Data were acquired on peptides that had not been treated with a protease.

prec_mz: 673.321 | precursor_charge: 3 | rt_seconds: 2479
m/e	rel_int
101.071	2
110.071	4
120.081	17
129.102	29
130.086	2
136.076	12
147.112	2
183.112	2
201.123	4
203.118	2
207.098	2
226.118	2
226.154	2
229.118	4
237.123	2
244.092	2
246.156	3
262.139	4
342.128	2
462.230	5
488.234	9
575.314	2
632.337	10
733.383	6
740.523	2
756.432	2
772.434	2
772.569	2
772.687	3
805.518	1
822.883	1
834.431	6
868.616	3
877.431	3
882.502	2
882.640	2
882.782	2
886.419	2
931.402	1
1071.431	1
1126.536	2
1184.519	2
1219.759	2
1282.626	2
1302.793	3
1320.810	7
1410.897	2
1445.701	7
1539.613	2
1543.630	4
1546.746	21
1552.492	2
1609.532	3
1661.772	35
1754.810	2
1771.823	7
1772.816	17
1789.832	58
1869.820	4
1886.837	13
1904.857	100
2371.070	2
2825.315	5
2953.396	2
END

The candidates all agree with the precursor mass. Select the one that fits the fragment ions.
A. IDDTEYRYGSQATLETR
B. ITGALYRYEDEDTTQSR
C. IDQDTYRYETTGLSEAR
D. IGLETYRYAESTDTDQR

C fits best. Matched b and y ions: 3 for A, 1 for B, 15 for C and 1 for D.

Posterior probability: 99%
Ions assigned: y2 at 246.156 | y4 at 462.230 | y5 at 575.314 | y6 at 632.337 | y7 at 733.383 | y8 at 834.431 | y10 at 1126.536 | y11 at 1282.626 | y12 at 1445.701 | y13 at 1546.746 | y14 at 1661.772 | y15 at 1789.832 | y16 at 1904.857 | b2 at 229.118 | b9 at 1184.519 | y14-NH3(2+) at 822.883 | y15-H2O at 1771.823 | y15-H2O(2+) at 886.419 | y16-H2O at 1886.837 | a2 at 201.123 | internal DQ at 244.092 | Q immonium at 101.071 | Y immonium at 136.076